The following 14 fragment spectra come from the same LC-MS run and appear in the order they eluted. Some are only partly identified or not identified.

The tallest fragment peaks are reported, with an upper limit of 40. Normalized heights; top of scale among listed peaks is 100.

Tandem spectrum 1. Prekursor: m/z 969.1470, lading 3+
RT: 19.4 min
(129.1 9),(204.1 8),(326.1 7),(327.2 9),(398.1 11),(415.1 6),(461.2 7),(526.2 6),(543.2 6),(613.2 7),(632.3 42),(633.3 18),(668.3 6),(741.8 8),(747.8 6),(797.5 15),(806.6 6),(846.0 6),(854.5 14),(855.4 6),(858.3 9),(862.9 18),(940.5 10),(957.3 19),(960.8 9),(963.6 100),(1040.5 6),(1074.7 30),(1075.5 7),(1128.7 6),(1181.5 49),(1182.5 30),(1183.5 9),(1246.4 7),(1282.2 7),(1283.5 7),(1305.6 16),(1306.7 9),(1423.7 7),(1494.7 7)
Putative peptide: QSQAQSKPTTPEKAELPN(deam)GDHAQSGLGK [85%]; else anything else [15%]
Calculated mass: 2904.4213 Da | Precursor error: -0.7 ppm | Protein match: Brefeldin A-inhibited guanine nucleotide-exchange protein 2 (Arfgef2, A2A5R2) | Residues the ladder does not order: Q1-A4, S6-K7, T9-E12, P17-D20, H21-Q23, S24-L26, G27-K28
Ions assigned: {"129.1": "y1-H2O", "204.1": "y2", "326.1": "b3-H2O", "327.2": "b3-NH3", "398.1": "b4-NH3", "415.1": "b4", "461.2": "y5", "526.2": "b5-NH3", "543.2": "b5", "613.2": "b6-NH3", "741.8": "b14(2+)", "747.8": "y15(2+)", "797.5": "y8", "806.6": "b15(2+)", "855.4": "b8", "862.9": "b16(2+)", "963.6": "parent-H2O(3+)", "1040.5": "b10-NH3", "1074.7": "y21(2+)", "1181.5": "y12", "1182.5": "y12+i", "1246.4": "y24(2+)", "1283.5": "b12", "1423.7": "y14", "1494.7": "y15"}

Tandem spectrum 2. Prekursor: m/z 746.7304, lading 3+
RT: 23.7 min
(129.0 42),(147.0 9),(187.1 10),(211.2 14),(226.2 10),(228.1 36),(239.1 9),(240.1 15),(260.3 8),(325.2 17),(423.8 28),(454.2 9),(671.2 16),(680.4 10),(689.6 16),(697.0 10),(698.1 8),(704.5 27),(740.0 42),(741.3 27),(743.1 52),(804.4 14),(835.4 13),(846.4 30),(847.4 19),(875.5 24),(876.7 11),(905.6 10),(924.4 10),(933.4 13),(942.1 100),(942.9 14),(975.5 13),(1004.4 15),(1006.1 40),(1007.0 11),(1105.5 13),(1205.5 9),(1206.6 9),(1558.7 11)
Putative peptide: VQKPVQPKQDDEPPSSAFIK [99%]
Calculated mass: 2237.1692 Da | Precursor error: +0.1 ppm | Protein match: Small ribosomal subunit protein uS15m (Mrps15, Q9DC71) | Termini: one end was not made by the enzyme | Residues the ladder does not order: V1-Q2, P4-Q6, P7-K8, P13-F18
Ions assigned: {"129.0": "y1-H2O", "147.0": "y1", "211.2": "b2-NH3", "228.1": "b2", "260.3": "y2", "423.8": "y8(2+)", "671.2": "y18(3+)", "680.4": "b6", "697.0": "b12(2+)", "835.4": "y15-NH3(2+) or y15-H2O(2+)", "846.4": "y8", "847.4": "y8+i", "905.6": "b8", "942.1": "y17(2+)", "975.5": "y9", "1006.1": "y18(2+)", "1205.5": "y11", "1558.7": "y14"}

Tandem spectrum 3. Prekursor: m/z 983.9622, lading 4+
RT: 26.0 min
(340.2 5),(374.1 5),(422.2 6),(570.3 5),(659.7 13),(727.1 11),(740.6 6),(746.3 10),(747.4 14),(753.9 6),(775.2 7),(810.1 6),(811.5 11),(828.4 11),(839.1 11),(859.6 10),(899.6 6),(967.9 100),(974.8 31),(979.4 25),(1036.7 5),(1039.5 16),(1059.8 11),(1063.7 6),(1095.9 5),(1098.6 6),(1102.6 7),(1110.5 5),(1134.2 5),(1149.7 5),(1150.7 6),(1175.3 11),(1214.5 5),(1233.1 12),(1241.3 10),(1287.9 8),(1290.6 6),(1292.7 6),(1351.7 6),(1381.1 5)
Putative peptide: RPQYSNPPVQGEVMEGADNQGAGEQGRPVRQNM(ox)YR selected as M+1 [40%]; else RPQYSNPPVQGEVMEGADN(deam)QGAGEQGRPVRQNM(ox)YR [10%]; else RPQYSNPPVQGEVMEGADNQ(deam)GAGEQGRPVRQNM(ox)YR [10%]; else RPQYSNPPVQ(deam)GEVMEGADNQGAGEQGRPVRQNM(ox)YR [5%]; else anything else [35%]
Ions assigned (best match): {"422.2": "b7(2+)", "659.7": "y17(3+)", "727.1": "y5 or b13(2+)", "746.3": "b6", "979.4": "parent-H2O(4+)", "1039.5": "b9", "1110.5": "y20(2+)", "1175.3": "y21(2+)", "1292.7": "y10"}

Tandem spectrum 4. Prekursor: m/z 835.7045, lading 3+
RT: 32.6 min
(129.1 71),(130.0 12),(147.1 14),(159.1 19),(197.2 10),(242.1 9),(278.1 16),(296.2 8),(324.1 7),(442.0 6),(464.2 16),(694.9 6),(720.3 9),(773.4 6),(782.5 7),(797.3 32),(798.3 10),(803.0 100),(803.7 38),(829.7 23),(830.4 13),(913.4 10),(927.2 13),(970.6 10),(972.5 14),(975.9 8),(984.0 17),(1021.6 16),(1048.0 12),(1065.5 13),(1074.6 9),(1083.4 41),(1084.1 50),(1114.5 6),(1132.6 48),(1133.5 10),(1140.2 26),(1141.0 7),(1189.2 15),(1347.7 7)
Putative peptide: KIAELEEERSQGS(ph)TSNSDWMK [40%]; else KIAELEEERS(ph)QGSTSNSDWMK [25%]; else KIAELEEERSQGSTSNS(ph)DWMK [10%]; else KIAELEEERSQGSTS(ph)NSDWMK [10%]
The doubt is over which residue is modified.
Protein match: Microtubule-associated protein 1B (Map1b, P14873)
Ions assigned (best match): {"129.1": "y1-H2O", "147.1": "y1", "159.1": "imm(W)", "242.1": "b2", "278.1": "y2", "296.2": "b3-NH3", "442.0": "b4", "464.2": "y3", "720.3": "b13-H3PO4(2+)", "773.4": "y13-H2O(2+)", "782.5": "y13(2+)", "803.0": "parent-H3PO4(3+)", "829.7": "parent-H2O(3+)", "927.2": "y16-H3PO4(2+)", "972.5": "b18-H3PO4(2+)", "975.9": "y16(2+)", "1021.6": "b18(2+)", "1048.0": "y18-H3PO4(2+)", "1065.5": "b19-H3PO4(2+)", "1083.4": "y19-H3PO4(2+)", "1114.5": "b19(2+)", "1132.6": "y19(2+)", "1140.2": "y20-H3PO4(2+)", "1189.2": "y20(2+)"}

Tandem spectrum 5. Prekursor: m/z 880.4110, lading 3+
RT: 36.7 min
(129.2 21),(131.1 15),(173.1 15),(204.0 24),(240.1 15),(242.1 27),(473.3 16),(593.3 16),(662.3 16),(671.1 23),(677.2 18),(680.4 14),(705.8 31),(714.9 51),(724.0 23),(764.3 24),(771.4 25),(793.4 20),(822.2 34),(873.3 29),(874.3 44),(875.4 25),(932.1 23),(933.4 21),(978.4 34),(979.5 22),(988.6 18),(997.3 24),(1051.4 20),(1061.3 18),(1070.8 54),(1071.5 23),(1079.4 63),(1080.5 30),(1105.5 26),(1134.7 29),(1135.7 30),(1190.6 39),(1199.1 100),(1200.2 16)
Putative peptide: ATHSARLDSMDSSSITVDSGFNSPR selected as M+1 [90%]
Calculated mass: 2637.2089 Da | Protein match: Storkhead-box protein 2 (Stox2, Q499E5) | Residues the ladder does not order: A1-T2, H3-M10, V17-D18, G20-F21, N22-R25
Ions assigned: {"173.1": "b2", "473.3": "y4", "593.3": "b11(2+)", "677.2": "y6", "680.4": "b13(2+)", "714.9": "b14-H2O(2+)", "724.0": "b14(2+)", "764.3": "y7", "822.2": "b24(3+) or b16-H2O(2+)", "874.3": "parent-H2O(3+)", "978.4": "y9", "979.5": "y9+i", "1070.8": "b10", "1079.4": "y10", "1080.5": "y10+i"}

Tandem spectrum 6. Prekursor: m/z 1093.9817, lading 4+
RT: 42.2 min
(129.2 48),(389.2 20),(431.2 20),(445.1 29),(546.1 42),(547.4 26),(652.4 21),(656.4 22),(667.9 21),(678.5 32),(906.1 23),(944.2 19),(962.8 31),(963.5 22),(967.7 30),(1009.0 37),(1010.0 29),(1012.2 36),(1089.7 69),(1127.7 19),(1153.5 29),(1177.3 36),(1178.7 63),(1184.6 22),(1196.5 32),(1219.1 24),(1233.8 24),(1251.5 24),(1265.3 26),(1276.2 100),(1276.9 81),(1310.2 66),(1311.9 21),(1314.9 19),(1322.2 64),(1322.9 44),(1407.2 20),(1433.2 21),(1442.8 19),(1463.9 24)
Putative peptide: DSGGKTPGDFNYAYQKPENAAGSPDEEDYDYESQEKTIR selected as M+1 [65%]; else DSGGKTPGDFN(deam)YAYQKPENAAGSPDEEDYDYESQEKTIR [10%]; else anything else [25%]
The extra dalton could be deamidation or an isotope peak.
Ions assigned (best match): {"389.2": "y3", "431.2": "y7(2+)", "445.1": "b5", "546.1": "b6", "944.2": "b10-H2O", "1009.0": "y16(2+)", "1153.5": "y9", "1178.7": "b23(2+)", "1251.5": "y10-NH3", "1276.2": "y33(3+) or b25-NH3(2+)", "1310.2": "y34(3+) or b13", "1322.2": "y23(2+)"}

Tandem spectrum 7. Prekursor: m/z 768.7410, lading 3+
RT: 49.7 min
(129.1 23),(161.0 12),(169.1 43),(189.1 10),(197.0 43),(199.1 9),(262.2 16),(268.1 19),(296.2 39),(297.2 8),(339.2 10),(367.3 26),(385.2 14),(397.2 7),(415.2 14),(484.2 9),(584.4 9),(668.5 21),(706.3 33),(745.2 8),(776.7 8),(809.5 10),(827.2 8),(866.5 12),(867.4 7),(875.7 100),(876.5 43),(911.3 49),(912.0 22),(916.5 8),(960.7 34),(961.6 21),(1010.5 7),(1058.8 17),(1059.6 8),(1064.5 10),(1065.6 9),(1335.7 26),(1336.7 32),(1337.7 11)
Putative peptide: TSPVVAPTSEPSSPLHTQLLKD [99%]
Calculated mass: 2303.2009 Da | Precursor error: +0.1 ppm | Protein match: SLIT-ROBO Rho GTPase-activating protein 2 (Srgap2, Q91Z67) | Termini: one end was not made by the enzyme | Residues the ladder does not order: T1-S2, S9-E10, P11-S13, P14-L20, K21-D22
Ions assigned: {"161.0": "a2", "189.1": "b2", "262.2": "y2", "268.1": "b3-H2O", "367.3": "b4-H2O", "385.2": "b4", "484.2": "b5", "584.4": "y16(3+)", "668.5": "y12(2+)", "706.3": "y20(3+)", "776.7": "y14(2+)", "827.2": "y15(2+)", "866.5": "y16-H2O(2+)", "875.7": "y16(2+)", "911.3": "y17(2+)", "960.7": "y18(2+)", "1010.5": "y19(2+)", "1058.8": "y20(2+)", "1064.5": "y9", "1335.7": "y12"}

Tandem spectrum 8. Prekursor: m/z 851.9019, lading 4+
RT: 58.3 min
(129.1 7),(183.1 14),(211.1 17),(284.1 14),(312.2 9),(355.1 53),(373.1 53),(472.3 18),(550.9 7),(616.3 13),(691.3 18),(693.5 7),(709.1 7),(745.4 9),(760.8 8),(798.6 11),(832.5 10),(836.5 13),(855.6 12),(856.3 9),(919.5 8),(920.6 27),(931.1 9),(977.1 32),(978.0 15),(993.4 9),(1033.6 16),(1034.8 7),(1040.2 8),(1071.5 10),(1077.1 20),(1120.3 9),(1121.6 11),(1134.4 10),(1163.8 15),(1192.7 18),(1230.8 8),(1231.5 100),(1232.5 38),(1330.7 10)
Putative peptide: RLSTSSLSSTGSSSLLEDSEDDLLSDSESRSR selected as M+1 [90%]
Calculated mass: 3402.5870 Da | Protein match: Inositol-trisphosphate 3-kinase A (Itpka, Q8R071) | Residues the ladder does not order: R1-L7, G11-S13, E17-D18, S19-S25, D26-R32
Ions assigned: {"129.1": "a1", "373.1": "b7(2+)", "616.3": "y5-H2O", "745.4": "b7", "798.6": "y14(2+)", "832.5": "b8", "836.5": "y7", "919.5": "b9", "920.6": "y16(2+)", "977.1": "y17(2+)", "1033.6": "y18(2+)", "1077.1": "y19(2+)", "1192.7": "y22(2+)"}

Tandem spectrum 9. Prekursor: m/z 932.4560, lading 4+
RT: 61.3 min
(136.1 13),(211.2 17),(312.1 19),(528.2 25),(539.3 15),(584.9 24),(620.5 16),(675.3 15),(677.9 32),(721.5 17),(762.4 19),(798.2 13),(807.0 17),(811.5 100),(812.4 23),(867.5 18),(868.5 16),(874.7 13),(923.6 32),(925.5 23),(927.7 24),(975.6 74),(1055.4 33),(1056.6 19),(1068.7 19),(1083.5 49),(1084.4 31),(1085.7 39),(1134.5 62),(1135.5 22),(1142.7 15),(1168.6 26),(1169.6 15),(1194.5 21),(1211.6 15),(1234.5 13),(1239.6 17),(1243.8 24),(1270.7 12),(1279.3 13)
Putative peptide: TPEEERSLLLADSNGYTNLPDVVQPSHSPTENSK selected as M+2 [90%]
Calculated mass: 3723.7864 Da | Protein match: Misshapen-like kinase 1 (Mink1, Q9JM52) | Residues the ladder does not order: T1-L9, T17-L19, P20-Q24, P25-H27, P29-K34
Ions assigned: {"136.1": "imm(Y)", "528.2": "b9(2+)", "584.9": "b10(2+)", "620.5": "b11(2+)", "675.3": "y6", "677.9": "b12(2+)", "721.5": "b13(2+)", "762.4": "y7", "807.0": "b15(2+)", "811.5": "y15(2+)", "927.7": "parent-H2O(4+)", "975.6": "y18(2+)", "1055.4": "b9", "1056.6": "b9+i", "1083.5": "y10", "1084.4": "y10+i", "1085.7": "y20(2+)", "1142.7": "y21(2+)", "1168.6": "b10", "1169.6": "b10+i", "1194.5": "y11-NH3", "1211.6": "y11 or a11", "1234.5": "y23-H2O(2+)", "1239.6": "b11", "1243.8": "y23(2+)", "1279.3": "y24(2+)"}

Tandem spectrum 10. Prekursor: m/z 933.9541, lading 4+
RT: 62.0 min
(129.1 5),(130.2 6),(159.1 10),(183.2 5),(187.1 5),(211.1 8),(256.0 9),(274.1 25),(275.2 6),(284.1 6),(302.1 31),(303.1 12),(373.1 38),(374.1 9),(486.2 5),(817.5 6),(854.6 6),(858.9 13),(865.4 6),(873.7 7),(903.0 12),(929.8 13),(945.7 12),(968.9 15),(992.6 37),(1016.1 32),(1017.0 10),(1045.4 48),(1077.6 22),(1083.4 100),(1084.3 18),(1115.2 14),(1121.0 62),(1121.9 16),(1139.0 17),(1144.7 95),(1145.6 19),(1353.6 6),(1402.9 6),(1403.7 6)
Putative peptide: DWALNSAAVVMEERKPLSTPGFHNSEEAISSSGSK selected as M+1 [60%]; else DWALN(deam)SAAVVMEERKPLSTPGFHNSEEAISSSGSK [20%]; else DWALNSAAVVMEERKPLSTPGFHN(deam)SEEAISSSGSK [10%]
The extra dalton could be deamidation or an isotope peak.
Protein match: Centrosomal protein of 170 kDa (Cep170, Q6A065)
Ions assigned (best match): {"129.1": "y1-H2O", "130.2": "y1-NH3", "159.1": "imm(W)", "187.1": "b3(2+)", "274.1": "a2 or y3-NH3", "284.1": "b2-H2O", "302.1": "b2", "373.1": "b3", "374.1": "b3+i", "486.2": "b4", "817.5": "y16(2+)", "858.9": "y24(3+) or y17-H2O(2+)", "865.4": "y9", "968.9": "y27(3+)", "992.6": "y28(3+)", "1016.1": "y29(3+)", "1121.0": "y32(3+)", "1144.7": "y33(3+)", "1353.6": "y25(2+)", "1402.9": "y26(2+)"}

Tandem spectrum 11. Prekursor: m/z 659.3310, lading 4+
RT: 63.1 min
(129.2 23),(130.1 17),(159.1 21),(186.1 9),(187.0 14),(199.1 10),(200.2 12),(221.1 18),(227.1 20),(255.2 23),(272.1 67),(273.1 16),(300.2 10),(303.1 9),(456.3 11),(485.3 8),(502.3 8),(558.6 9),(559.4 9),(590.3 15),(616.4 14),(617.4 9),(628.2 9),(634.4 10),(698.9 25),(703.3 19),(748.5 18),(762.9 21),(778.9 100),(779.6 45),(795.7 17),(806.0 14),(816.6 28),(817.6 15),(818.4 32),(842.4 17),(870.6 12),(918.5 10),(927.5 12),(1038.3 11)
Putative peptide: WIGAMEDQLRSDDLGKDLTTVNR selected as M+1 [90%]
Calculated mass: 2632.2915 Da | Protein match: Spectrin beta chain, erythrocytic (Sptb, P15508) | Residues the ladder does not order: W1-I2, G3-M5, E6-L9, R10-D12, D13-L14, G15-K16, T19-R23
Ions assigned: {"159.1": "imm(W)", "272.1": "a2", "300.2": "b2", "502.3": "y9(2+)", "590.3": "y5", "616.4": "y11(2+)", "703.3": "y6", "778.9": "y21(3+)", "795.7": "y14(2+)", "818.4": "y7", "1038.3": "y18(2+)"}

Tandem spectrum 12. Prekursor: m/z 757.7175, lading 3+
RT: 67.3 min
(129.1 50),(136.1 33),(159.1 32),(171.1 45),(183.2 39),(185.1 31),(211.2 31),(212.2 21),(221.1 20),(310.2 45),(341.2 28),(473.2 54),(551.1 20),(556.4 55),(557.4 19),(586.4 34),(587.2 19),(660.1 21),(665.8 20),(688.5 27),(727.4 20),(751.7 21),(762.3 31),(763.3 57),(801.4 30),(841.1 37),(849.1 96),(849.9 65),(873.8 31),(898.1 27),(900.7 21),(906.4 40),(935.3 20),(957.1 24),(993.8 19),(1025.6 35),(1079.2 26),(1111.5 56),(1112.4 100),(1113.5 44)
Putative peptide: IGSTTNPFLDIPHDPN(deam)AAVYK [55%]; else IGSTTN(deam)PFLDIPHDPNAAVYK [30%]; else anything else [15%]
The doubt is over which residue is modified.
Protein match: PH and SEC7 domain-containing protein 3 (Psd3, Q2PFD7)
Ions assigned (best match): {"129.1": "y1-H2O", "136.1": "imm(Y)", "171.1": "b2", "310.2": "y2", "341.2": "b4-H2O", "551.1": "y5", "688.5": "b13-H2O(2+)", "727.4": "y13(2+)", "751.7": "parent-H2O(3+)", "763.3": "y7", "801.4": "y14(2+) or b8-NH3", "906.4": "y16(2+)", "957.1": "y17(2+)", "1112.4": "y10", "1113.5": "y10+i"}

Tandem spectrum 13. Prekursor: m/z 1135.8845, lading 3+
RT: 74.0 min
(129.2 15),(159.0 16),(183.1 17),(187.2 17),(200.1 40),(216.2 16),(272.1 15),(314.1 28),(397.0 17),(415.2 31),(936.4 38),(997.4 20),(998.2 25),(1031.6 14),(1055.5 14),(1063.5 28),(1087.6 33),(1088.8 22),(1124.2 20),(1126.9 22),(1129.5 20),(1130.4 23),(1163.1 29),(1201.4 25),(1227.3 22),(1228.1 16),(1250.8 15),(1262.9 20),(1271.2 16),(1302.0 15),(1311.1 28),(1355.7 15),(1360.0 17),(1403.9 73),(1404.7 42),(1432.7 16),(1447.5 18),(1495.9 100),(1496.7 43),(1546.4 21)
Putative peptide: AQNTPSPGQAQADSSSLEQEKYLQAVVSSMPR selected as M+1 [90%]
Calculated mass: 3403.6314 Da | Protein match: Myotubularin-related protein 5 (Sbf1, Q6ZPE2) | Residues the ladder does not order: A1-Q2, P7-Q9, A12-K21, L23-M30, P31-R32
Ions assigned: {"183.1": "b2-NH3", "200.1": "b2", "272.1": "y2", "314.1": "b3", "415.2": "b4", "936.4": "y26(3+)", "1063.5": "b11-NH3 or y30-H2O(3+)", "1087.6": "y10", "1088.8": "y10+i", "1129.5": "parent-H2O(3+)", "1163.1": "y21(2+)", "1227.3": "y22(2+)", "1250.8": "y11", "1262.9": "y23(2+)", "1271.2": "b24-H2O(2+)", "1403.9": "y26(2+)", "1447.5": "y27(2+)", "1495.9": "y28(2+)", "1546.4": "y29(2+)"}

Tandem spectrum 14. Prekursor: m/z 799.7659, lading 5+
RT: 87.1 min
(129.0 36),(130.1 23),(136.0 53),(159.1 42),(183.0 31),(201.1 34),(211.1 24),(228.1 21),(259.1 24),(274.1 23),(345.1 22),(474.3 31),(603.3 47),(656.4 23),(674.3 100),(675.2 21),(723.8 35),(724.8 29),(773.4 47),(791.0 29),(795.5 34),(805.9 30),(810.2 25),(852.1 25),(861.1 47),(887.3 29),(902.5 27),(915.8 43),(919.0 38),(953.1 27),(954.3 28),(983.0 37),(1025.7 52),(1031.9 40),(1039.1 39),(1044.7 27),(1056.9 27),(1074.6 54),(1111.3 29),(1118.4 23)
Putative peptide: WSPADRPSFAETHQAFETMFHDSSISEEVAEELGR selected as M+1 [90%]
Calculated mass: 3992.7912 Da | Protein match: Tyrosine-protein kinase ABL2 (Abl2, Q4JIM5) | Residues the ladder does not order: W1-S2, P3-P7, S8-F9, A10-Q14, A15-I25, S26-E27, L33-R35
Ions assigned: {"159.1": "imm(W)", "274.1": "b2", "345.1": "y3", "474.3": "y4", "603.3": "y5", "656.4": "y6-H2O", "674.3": "y6", "675.2": "y6+i", "773.4": "y7", "795.5": "y21(3+)", "805.9": "b14(2+)", "810.2": "b7", "902.5": "y8", "1044.7": "b9", "1074.6": "b28(3+) or y19-H2O(2+)", "1118.4": "y10"}

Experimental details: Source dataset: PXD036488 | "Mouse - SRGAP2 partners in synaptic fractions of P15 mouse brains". Material from Mus musculus was analysed. Sample details: strain: Swiss; material: brain synaptic membrane fraction; time: postnatal day 15; extract: co-immunoprecipitation, on-bead tryptic digest. The protease used was trypsin. Instrument and fragmentation method: Orbitrap Fusion, HCD. Fragment m/z values are accurate only to about 0.5.